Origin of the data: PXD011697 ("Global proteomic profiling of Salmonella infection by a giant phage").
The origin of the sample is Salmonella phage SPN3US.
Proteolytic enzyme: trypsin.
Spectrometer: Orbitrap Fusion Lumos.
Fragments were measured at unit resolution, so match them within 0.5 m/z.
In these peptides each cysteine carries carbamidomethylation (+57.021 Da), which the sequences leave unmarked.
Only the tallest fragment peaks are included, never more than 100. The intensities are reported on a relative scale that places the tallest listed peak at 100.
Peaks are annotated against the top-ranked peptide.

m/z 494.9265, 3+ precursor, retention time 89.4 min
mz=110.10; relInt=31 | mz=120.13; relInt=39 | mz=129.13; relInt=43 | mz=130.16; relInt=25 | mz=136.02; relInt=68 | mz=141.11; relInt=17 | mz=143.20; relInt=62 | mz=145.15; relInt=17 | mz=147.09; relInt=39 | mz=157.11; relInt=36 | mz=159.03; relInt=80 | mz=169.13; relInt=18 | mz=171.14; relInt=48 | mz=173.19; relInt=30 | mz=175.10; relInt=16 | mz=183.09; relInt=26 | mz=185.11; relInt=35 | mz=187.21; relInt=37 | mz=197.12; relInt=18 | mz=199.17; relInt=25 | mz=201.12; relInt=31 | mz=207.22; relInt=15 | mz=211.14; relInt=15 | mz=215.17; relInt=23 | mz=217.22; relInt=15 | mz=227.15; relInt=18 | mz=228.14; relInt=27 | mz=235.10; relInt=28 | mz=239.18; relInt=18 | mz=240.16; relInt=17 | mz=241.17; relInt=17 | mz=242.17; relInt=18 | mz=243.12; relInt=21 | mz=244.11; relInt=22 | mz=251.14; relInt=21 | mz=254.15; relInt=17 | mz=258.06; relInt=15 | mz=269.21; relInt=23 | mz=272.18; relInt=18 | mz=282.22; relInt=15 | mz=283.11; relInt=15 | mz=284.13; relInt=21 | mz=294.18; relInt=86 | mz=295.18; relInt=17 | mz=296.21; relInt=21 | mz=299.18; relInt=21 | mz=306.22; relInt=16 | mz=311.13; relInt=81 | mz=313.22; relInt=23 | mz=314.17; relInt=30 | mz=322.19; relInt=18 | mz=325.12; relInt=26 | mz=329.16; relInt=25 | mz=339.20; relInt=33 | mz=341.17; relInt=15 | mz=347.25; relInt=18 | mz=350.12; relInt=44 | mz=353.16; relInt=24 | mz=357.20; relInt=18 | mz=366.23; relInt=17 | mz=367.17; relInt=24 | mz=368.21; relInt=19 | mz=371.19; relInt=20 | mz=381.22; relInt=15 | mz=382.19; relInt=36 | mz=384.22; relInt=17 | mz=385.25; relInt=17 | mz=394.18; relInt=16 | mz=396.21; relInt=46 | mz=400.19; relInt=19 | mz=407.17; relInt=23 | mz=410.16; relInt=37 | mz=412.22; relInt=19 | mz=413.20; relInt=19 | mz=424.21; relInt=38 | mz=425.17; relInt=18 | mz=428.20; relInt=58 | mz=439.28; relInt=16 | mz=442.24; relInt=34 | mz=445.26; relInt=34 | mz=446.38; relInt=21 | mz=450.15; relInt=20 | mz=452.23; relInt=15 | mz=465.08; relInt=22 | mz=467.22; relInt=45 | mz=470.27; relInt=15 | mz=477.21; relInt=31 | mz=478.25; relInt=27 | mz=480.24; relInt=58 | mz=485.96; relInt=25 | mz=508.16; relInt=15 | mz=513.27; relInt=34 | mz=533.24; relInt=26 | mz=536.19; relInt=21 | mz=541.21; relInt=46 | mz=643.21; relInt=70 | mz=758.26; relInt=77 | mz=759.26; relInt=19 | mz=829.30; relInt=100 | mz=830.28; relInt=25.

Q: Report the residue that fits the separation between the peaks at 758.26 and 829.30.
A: The gap amounts to 71.04; the matching residue is alanine (A) at residue mass 71.04.

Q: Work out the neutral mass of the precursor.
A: The m/z less the proton mass (1.00728), all multiplied by 3, is 1481.758 Da.

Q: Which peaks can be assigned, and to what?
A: 829.30 (y_6+), 294.18 (y_2+), 159.03 (imm(W)), 758.26 (y_5+), 643.21 (y_4+), 136.02 (imm(Y)), 480.24 (y_3+), 171.14 (b_2+), 541.21 (b_6+), 147.09 (y_1+), 120.13 (imm(F)), 830.28 (y_6+ isotope), 284.13 (b_3+), 759.26 (y_5+ isotope)

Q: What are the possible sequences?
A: VAIEAGIADYWFK
Posterior probability: 99%

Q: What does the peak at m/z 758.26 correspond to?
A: m/z 758.26 is due to y_5+, that is, the last 5 residues (DYWFK), charge 1+.

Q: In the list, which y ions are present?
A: y1, y2, y3, y4, y5 and y6.

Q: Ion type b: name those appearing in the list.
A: b2, b3 and b6.

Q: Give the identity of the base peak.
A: mz=829.30; ion=y_6+; description=the last 6 residues (ADYWFK), charge 1+